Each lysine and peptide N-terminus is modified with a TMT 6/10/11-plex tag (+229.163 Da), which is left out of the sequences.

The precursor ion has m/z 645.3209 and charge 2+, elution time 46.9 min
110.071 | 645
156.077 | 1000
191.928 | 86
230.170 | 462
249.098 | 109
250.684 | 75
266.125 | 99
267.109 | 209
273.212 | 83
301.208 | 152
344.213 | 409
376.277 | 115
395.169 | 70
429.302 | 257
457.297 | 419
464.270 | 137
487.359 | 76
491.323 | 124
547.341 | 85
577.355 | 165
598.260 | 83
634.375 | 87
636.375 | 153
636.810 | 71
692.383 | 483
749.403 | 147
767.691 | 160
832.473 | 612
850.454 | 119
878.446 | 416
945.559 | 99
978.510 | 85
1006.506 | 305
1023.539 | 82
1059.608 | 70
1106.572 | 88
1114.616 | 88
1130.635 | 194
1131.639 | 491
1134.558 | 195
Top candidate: AYLDGEQQH
Conf.: high
Mods: only the fixed ones
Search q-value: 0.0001
Order taken from the database: none
Ion assignments:
  156.077 y1
  110.071 imm. H
  692.383 b4
  230.170 cleaved tag
  878.446 b6
  1006.506 b7
  267.109 y2-NH3
  1134.558 b8
  577.355 b3
  301.208 b1
  749.403 b5
  464.270 b2
  850.454 a6
  266.125 y2-H2O
  1106.572 a8
  978.510 a7
  273.212 a1
  598.260 y5
  636.810 precursor-NH3++
  395.169 y3-NH3
Further peaks fit a co-eluting peptide: NLPTSGNK, 2+, precursor 644.89. Ions: y1 376.277, b2 457.297, y3 547.341, y4 634.375, y6 832.473, y7 945.559

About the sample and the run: The sample was obtained from Lacticaseibacillus rhamnosus. Recorded for this sample: strain: BS-Pro-8 (KCTC 15876BP); material: bacterial vesicles (extracellular vesicles and cell-derived vesicles, pooled); method: TMT 6-plex, nano-LC C18, Orbitrap Exploris 480; tmt channels: extracellular vesicles and cell-derived vesicles. Proteins were subjected to digestion with trypsin. Fragmentation type: HCD.